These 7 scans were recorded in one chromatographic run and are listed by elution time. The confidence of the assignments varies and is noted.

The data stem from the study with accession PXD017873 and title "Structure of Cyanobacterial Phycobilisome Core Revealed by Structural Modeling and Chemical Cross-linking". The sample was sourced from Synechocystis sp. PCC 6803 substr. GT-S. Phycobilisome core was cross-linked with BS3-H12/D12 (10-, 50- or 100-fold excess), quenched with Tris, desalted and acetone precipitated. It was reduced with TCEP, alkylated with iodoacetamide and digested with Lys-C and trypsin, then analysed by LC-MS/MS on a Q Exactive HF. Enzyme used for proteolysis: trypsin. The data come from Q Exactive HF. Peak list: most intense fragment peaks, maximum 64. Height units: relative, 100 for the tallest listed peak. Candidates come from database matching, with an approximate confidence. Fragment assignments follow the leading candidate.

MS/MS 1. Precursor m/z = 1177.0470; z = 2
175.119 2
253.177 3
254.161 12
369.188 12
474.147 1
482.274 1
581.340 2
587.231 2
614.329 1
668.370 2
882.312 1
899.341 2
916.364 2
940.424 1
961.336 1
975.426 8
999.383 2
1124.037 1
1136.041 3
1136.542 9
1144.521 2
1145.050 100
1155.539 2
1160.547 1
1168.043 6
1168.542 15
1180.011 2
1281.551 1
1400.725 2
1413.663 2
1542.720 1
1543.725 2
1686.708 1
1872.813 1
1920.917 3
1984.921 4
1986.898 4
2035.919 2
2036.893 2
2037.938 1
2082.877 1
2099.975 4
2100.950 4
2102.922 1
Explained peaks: y1 +R 175.119, y8 940.424, y19 1984.921, b2 +RP 254.161, b3 +D 369.188, b4 +I 482.274, b5 +V 581.340, b6 +S 668.370, b14 1413.663, b15 +E 1542.720, y19-CH4SO 1920.917, prec-CH4SO++ 1145.050, prec-H2O++ 1168.043, prec-NH3++ 1168.542, b15 M+1 1543.725
Rank 1: RPDIVSPGGNAYGEEM[+15.9949]TATCLR (90%)
Elemental formula: C97H157N29O35S2
Precursor mass error: -1.9 ppm
Share of listed intensity explained: 71%
Source protein: Allophycocyanin alpha chain (apcA, Q01951)
Precursor neutral mass: 2352.079 Da

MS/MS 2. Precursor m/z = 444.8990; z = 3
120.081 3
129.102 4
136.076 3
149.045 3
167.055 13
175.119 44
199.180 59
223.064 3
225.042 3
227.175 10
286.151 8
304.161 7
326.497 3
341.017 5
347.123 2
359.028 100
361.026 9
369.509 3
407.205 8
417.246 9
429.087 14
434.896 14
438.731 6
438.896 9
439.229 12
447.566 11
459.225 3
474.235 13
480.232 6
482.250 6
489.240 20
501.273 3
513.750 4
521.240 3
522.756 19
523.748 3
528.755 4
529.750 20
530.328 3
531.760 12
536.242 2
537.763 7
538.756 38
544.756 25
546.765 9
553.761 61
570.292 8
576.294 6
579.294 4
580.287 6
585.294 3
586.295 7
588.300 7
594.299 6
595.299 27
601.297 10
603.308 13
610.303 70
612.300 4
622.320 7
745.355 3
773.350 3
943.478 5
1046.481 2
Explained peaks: y1 +R 175.119, y2 +E 304.161, y3 +I 417.246, y4 +I 530.328, y10++ 553.761, y10+++ 369.509, y11++ +L 610.303, y11+++ 407.205, b2 +LL 227.175, y2-H2O 286.151, y10-H2O++ 544.756, y11-H2O++ 601.297, a2 199.180, prec-H2O+++ 438.896, prec-H2O+++ M+1 439.229
Rank 1: LLESPAPGIIER with a calcium ion in place of two protons (+37.947 Da) (unlocalised) (90%)
Source protein: ATP synthase subunit alpha (atpA, P27179)
Precursor neutral mass: 1331.675 Da

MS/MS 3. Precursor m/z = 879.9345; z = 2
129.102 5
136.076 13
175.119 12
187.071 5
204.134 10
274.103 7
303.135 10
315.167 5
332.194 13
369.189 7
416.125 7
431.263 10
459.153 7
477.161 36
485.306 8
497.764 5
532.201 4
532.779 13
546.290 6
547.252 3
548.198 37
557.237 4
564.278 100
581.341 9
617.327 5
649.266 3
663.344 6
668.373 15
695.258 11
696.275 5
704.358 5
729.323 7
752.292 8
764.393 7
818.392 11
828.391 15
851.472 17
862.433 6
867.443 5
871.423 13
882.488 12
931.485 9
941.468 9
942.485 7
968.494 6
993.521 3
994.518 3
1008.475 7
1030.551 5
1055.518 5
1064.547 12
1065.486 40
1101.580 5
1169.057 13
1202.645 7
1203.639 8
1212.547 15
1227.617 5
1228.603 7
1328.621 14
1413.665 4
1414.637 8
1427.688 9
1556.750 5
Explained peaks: y2 +GK 204.134, y3 +Q 332.194, y4 +V 431.263, y5 +D 546.290, y6 +A 617.327, y7 +S 704.358, y8 +N 818.392, y9 +I 931.485, y10 +V 1030.551, y11 +A 1101.580, y12 +T 1202.645, b5 557.237, b7 +TA 729.323, b8 +V 828.391, b9 +I 941.468, b10 +N 1055.518, b13 +SAD 1328.621, b14 +V 1427.688, y1-H2O 129.102, y3-NH3 315.167, b8-CH4SO 764.393, prec-NH3++ 871.423, int. SAD 274.103, y12 M+1 1203.639
Rank 1: M[+15.9949]QD[-18.0106]AITAVINSADVQGK (85%)
Elemental formula: C73H123N21O27S
Precursor mass error: -4.2 ppm
Share of listed intensity explained: 28%
Source protein: Allophycocyanin beta chain (apcB, Q01952)
Precursor neutral mass: 1757.854 Da

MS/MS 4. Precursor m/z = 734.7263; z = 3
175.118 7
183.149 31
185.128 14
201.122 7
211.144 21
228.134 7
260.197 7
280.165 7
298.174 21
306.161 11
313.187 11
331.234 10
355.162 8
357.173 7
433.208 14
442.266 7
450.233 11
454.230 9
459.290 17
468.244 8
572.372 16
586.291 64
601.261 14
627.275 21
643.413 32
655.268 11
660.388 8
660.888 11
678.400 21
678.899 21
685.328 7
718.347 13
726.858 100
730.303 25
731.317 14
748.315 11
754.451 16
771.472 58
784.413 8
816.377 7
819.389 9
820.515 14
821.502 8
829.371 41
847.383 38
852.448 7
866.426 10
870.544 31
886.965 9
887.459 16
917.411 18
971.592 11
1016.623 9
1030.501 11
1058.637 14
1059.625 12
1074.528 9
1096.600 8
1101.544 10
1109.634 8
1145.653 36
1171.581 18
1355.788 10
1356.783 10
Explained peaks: y2 +IK 260.197, y3 +A 331.234, y4 +Q 459.290, y5 +I 572.372, y6 +A 643.413, y7 +Q 771.472, y8 +V 870.544, y9 +T 971.592, y11 +SS 1145.653, y13 +PI 1355.788, y13++ 678.400, b7 748.315, b8 +V 847.383, y4-NH3 442.266, y7-NH3 754.451, b7-H2O 730.303, b8-H2O 829.371, a8 819.389, int. PIS-H2O 280.165, int. PIS 298.174, int. QAI 313.187, int. N[-17.0265]SLG 355.162, y13++ M+1 678.899, y13 M+1 1356.783
Rank 1: ETYN[-17.0265]SLGVPISSTVQAIQAIK (65%)
Precursor neutral mass: 2201.157 Da

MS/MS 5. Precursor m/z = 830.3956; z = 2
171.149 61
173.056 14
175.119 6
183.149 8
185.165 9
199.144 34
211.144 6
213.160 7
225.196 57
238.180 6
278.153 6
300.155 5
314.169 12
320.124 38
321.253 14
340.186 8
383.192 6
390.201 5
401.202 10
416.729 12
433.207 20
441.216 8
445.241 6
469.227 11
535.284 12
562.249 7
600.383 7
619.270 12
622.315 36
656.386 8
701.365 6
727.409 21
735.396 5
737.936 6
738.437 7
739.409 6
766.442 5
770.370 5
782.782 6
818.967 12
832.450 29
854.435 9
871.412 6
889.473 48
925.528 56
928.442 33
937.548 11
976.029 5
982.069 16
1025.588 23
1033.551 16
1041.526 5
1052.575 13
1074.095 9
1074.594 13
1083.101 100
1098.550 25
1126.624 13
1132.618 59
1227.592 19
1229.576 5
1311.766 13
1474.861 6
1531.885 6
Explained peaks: y2 +MK 278.153, y3 +Y 441.216, y6 +SEL 770.370, y8 +GT 928.442, y9 +L 1041.526, y10 +G 1098.550, y11 +E 1227.592, b1 +[+43.0058]-E 173.056, b2 +F 320.124, b3 +I 433.207, b4 +E 562.249, b5 +G 619.270
Rank 1: [+43.0058]-EFIEGLGTSELYMK (90%)
Elemental formula: C74H114N16O25S
Precursor mass error: -5.7 ppm
Share of listed intensity explained: 18%
Source protein: Phycobiliprotein ApcE (apcE, Q55544)
Precursor neutral mass: 1658.777 Da

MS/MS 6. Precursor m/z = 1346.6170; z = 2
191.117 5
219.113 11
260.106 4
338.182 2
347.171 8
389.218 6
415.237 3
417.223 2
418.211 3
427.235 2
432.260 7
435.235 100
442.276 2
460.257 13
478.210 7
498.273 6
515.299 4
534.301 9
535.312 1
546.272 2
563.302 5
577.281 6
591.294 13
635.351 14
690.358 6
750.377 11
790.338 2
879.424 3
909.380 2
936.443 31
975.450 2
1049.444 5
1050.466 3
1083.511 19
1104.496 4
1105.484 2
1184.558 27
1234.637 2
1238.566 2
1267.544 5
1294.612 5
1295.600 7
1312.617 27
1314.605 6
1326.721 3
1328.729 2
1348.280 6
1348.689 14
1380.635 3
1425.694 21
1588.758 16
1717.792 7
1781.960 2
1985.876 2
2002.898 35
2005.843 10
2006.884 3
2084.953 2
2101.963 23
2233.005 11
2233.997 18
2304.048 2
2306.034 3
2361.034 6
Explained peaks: y2 +YR 338.182, y3 +P 435.235, y4 +V 534.301, y5 +T 635.351, y6 +D 750.377, y7 +E 879.424, y8 +G 936.443, y9 +F 1083.511, y10 +T 1184.558, y11 +Q 1312.617, y12 +L 1425.694, y13 +Y 1588.758, y14 +E 1717.792, y17 +N[-17.0265]GM 2002.898, y18 +V 2101.963, y19 +M 2233.005, y20 +A 2304.048, y21 +G 2361.034, b2 +AF 219.113, b4 +IG 389.218, b5 +A 460.257, b6 +M 591.294, b7 +V 690.358, b10 +N[-17.0265]GM 975.450, b11 +E 1104.496, b12 +Y 1267.544, b13 +L 1380.635, y3-H2O 417.223, y3-NH3 418.211, y11-H2O 1294.612, y11-NH3 1295.600, y17-NH3 1985.876, y18-NH3 2084.953, a2 191.117, a5 432.260, a6 563.302, int. GAM 260.106, y19 M+1 2233.997
Rank 1: AFIGAMVN[-17.0265]GMEYLQTFGEDTVPYR (40%)
Precursor neutral mass: 2691.219 Da

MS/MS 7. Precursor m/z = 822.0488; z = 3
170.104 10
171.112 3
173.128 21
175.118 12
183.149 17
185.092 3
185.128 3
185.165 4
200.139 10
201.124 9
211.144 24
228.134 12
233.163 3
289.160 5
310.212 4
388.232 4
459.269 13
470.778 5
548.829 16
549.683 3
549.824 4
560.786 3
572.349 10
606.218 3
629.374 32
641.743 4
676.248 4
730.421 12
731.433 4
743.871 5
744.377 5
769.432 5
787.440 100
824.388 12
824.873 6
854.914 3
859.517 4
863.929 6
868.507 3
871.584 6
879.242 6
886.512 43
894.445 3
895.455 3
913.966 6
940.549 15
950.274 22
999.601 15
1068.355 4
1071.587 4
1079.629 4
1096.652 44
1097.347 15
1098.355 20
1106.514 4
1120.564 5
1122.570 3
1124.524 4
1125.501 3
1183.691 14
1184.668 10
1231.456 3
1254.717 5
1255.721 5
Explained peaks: y1 +R 175.118, y2 +N 289.160, y3 +V 388.232, y4 +A 459.269, y5 +I 572.349, y6 +G 629.374, y7 +T 730.421, y8 +G 787.440, y9 +V 886.512, y10 +L 999.601, y11 +P 1096.652, y11++ 548.829, y12 +S 1183.691, y13 +A 1254.717, b2 +SL 201.124, b7 879.242, b8 +A 950.274, b9 +F 1097.347, y8-H2O 769.432, y9-H2O 868.507, y11-NH3 1079.629, a2 173.128, int. GI 171.112, int. PL-CO 183.149, int. SP 185.092, int. LA 185.128, int. PL 211.144, int. PLV 310.212, b9 M+1 1098.355, y13 M+1 1255.721
Rank 1: SLYSDEMAFLASPLVGTGIAVNR with an iron(III) ion in place of three protons (+52.911 Da); the site is not settled (90%)
Source protein: Uncharacterized protein sll1526 (sll1526, P74360)
Precursor neutral mass: 2463.125 Da